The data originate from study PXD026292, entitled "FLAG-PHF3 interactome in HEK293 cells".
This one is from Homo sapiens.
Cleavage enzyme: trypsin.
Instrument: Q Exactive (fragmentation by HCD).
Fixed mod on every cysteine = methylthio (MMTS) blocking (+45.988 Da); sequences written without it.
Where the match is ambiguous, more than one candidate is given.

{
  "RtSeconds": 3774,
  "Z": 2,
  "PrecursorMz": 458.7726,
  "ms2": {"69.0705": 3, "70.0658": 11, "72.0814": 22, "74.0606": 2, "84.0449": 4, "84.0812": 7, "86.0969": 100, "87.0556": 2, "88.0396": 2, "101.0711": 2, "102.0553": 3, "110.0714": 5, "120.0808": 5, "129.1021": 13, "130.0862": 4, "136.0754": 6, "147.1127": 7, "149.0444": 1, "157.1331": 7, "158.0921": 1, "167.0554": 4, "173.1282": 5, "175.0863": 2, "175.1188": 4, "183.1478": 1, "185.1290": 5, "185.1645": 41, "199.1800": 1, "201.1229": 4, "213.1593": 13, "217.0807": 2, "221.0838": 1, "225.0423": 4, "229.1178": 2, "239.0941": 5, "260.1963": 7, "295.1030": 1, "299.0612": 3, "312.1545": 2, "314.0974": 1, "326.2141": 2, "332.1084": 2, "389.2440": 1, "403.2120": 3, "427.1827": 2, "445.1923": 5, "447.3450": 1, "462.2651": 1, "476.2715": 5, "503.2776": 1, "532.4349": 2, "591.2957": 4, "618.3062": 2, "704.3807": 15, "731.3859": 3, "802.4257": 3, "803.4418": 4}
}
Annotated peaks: y1 +K (147.11), y2 +I (260.20), y3 +E (389.24), y4 +S (476.27), y5 +D (591.30), y6 +I (704.38), y7 +V (803.44), b2 +IV (213.16), y1-H2O (129.10), y1-NH3 (130.09), a2 (185.16), internal-ID-CO (201.12), internal-SE (217.08), internal-ID (229.12), internal-DSE-H2O (314.10), internal-DSE (332.11), internal-IDSE (445.19), imm V (72.08), imm E-H2O (84.04), imm K-NH3 (84.08), imm L/I (86.10), imm D (88.04), imm E (102.06)
Shortlist:
* IVIDSEIK - high
Modifications: none
Chemical formula: C41H73N9O14
Precursor mass error: +3.2 ppm
Share of listed intensity explained: 73%
Cleavages seen: 7 of 7
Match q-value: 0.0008
Measured neutral mass: 915.531 Da
Residues the ladder does not order: none